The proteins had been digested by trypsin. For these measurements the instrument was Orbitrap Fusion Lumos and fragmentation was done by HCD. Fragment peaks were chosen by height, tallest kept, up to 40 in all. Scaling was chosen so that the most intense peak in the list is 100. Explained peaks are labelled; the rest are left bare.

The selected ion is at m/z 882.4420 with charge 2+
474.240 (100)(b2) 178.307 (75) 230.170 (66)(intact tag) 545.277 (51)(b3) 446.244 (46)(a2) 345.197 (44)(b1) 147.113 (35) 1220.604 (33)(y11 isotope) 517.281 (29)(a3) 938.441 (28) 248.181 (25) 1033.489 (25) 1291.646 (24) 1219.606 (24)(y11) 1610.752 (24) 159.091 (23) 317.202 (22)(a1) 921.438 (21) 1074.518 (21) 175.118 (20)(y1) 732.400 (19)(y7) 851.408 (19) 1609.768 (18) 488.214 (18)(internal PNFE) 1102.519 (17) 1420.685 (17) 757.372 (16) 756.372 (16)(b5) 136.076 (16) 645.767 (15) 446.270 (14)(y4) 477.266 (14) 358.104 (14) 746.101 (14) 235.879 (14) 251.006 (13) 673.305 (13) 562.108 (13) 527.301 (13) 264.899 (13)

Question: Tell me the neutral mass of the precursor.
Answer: 1762.869 Da, from (m/z − 1.00728) × 2.

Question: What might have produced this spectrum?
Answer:
1. [TMT6plex]-DEAPNFEANTTIGR (confident, 99%)